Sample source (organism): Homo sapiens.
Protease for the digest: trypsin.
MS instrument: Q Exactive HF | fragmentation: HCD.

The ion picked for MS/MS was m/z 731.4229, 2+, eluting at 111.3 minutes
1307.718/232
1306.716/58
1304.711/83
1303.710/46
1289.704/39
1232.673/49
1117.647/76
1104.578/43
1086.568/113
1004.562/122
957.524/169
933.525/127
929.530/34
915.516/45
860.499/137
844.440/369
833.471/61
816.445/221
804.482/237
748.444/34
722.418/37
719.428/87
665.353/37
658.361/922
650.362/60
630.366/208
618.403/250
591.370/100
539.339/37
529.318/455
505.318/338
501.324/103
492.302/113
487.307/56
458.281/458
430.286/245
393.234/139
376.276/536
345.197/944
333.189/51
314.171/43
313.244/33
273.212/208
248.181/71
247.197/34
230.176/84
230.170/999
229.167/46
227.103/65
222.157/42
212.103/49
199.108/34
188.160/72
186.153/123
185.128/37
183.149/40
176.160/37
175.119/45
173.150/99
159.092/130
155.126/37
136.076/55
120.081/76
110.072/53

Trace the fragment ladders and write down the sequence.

The neutral mass calculated from the precursor m/z 731.4229 and charge 2+ is 1460.831 Da.

y ions, from the C-terminus, starting at water plus a proton (19.018):
y1 376.276: +357.258 = K(+229.16)
y2 505.318: +129.042 = E
y3 618.403: +113.085 = L/I
y4 804.482: +186.079 = W
y5 933.525: +129.043 = E
y6 1004.562: +71.037 = A
y7 1117.647: +113.085 = L/I
Mass difference, last y ion to MH+: 344.19 = D with the terminal +229.16

Beginning at a proton (1.007), read the b ions from the N-terminus:
b1 345.197: +344.190 = D with the terminal +229.16
b2 458.281: +113.084 = L/I
b3 529.318: +71.037 = A
b4 658.361: +129.043 = E
b5 844.440: +186.079 = W
b6 957.524: +113.084 = L/I
b7 1086.568: +129.044 = E
Last b -> MH+ - H2O (whole peptide): 357.26 = K(+229.16)

The matched peptide reads (+229.16)-DLAEWLEK(+229.16) and has a calculated mass of 1460.828 Da. The steps do not tell L from I, so the letters chosen there are not shown by the ladders.

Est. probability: 0.99
Identified fragments:
376.276 → y1
505.318 → y2
618.403 → y3
804.482 → y4
933.525 → y5
1004.562 → y6
1117.647 → y7
345.197 → b1
458.281 → b2
529.318 → b3
658.361 → b4
844.440 → b5
957.524 → b6
1086.568 → b7
487.307 → y2-H2O
915.516 → y5-H2O
430.286 → a2
501.324 → a3
630.366 → a4
816.445 → a5
929.530 → a6
722.418 → precursor-H2O 2+
185.128 → internal-LA
314.171 → internal-LAE
159.092 → W immonium
230.170 → intact tag